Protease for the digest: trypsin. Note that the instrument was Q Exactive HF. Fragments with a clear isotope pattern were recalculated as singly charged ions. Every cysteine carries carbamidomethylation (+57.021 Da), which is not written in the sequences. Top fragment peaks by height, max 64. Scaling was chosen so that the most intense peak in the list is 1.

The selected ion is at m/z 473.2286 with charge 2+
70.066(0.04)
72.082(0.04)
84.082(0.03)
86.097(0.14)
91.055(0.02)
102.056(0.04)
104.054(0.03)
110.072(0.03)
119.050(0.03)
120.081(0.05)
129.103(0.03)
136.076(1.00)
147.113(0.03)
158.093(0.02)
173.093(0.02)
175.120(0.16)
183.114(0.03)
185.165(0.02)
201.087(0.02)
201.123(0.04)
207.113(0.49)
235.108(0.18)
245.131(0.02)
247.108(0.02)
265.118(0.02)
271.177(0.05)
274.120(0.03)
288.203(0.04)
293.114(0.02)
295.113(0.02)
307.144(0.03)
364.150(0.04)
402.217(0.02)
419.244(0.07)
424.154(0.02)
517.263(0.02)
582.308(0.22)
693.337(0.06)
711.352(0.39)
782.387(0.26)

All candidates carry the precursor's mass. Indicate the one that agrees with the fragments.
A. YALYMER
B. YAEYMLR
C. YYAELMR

Answer: B, YAEYMLR.

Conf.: confident
Matched peaks: y(1) at 175.12, y(2) at 288.20, y(3) at 419.24, y(4) at 582.31, y(5) at 711.35, y(6) at 782.39, b(2) at 235.11, b(3) at 364.15, y(1)-NH3 at 158.09, y(2)-NH3 at 271.18, y(3)-NH3 at 402.22, y(5)-H2O at 693.34, a(2) at 207.11, internal AE-CO at 173.09, internal AE at 201.09, internal ML at 245.13, internal EY-CO at 265.12, internal EY at 293.11, internal YM at 295.11, internal EYM at 424.15, immonium L/I at 86.10, immonium E at 102.06, immonium M at 104.05, immonium Y at 136.08